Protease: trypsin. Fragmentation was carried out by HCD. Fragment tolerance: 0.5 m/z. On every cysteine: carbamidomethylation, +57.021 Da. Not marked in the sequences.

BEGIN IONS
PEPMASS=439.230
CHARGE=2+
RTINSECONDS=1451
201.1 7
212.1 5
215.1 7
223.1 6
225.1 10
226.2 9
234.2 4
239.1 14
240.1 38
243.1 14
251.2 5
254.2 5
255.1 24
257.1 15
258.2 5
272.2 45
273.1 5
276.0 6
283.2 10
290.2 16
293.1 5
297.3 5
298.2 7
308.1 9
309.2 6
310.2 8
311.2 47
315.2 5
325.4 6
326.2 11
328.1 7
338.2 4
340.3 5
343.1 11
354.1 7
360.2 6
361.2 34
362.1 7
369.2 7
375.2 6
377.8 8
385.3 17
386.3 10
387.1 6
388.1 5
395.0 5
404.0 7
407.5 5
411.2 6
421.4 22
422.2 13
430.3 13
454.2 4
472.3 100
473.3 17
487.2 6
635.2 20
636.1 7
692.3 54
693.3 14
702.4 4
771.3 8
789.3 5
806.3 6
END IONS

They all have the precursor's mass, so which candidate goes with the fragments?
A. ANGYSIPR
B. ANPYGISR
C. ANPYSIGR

Option A. A count of matched b and y ions gives 8 for A, 6 for B and 5 for C.

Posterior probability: 0.99
Explained peaks:
272.2 y2 +PR
385.3 y3 +I
472.3 y4 +S
635.2 y5 +Y
692.3 y6 +G
806.3 y7 +N
243.1 b3 +ANG
254.2 y2-H2O
255.1 y2-NH3
454.2 y4-H2O
225.1 b3-H2O
215.1 a3
430.3 parent-H2O 2+
473.3 y4 iso1
636.1 y5 iso1
693.3 y6 iso1